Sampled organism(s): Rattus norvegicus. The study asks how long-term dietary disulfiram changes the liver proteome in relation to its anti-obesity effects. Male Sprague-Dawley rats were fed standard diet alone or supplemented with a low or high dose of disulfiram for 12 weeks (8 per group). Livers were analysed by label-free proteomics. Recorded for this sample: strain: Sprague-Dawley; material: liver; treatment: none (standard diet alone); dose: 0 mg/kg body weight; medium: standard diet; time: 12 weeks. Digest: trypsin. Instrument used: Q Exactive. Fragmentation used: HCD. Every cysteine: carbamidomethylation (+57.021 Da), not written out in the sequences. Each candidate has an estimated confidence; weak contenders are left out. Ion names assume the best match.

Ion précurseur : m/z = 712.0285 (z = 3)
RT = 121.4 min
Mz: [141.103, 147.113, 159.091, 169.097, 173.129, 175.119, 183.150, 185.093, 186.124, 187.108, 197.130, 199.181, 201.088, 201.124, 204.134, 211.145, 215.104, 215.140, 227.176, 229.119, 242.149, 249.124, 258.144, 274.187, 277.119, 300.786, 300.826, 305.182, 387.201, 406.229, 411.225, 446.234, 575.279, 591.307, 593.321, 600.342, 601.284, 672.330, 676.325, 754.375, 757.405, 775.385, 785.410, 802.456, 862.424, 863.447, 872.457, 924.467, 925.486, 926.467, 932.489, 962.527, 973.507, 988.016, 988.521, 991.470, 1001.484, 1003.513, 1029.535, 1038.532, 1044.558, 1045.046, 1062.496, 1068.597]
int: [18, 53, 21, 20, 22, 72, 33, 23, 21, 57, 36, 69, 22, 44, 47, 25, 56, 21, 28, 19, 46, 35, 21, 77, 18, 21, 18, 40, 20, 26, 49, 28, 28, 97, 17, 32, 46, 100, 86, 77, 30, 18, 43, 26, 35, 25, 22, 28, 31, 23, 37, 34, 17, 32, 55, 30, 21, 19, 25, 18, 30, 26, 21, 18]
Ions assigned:
175.12 → y1
274.19 → y2
446.23 → y4
575.28 → y5
676.33 → y6
775.39 → y7
862.42 → y8
991.47 → y9
1062.50 → y10
215.10 → b2
757.41 → b7
925.49 → b9
411.23 → b4-H2O
187.11 → a2
387.20 → internal-PAFA
Proposed peptide: DVITVQTPAFAESVTEGDVR, 99%
Calculated monoisotopic mass: 2133.0590 Da; Explained intensity: 28%; Backbone bonds with an ion: 12 of 19; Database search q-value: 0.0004; Protein match: Dihydrolipoyllysine-residue succinyltransferase component of 2-oxoglutarate dehydrogenase complex, mitochondrial (Dlst, Q01205); Residues: 70-89; Termini: one end was not made by the enzyme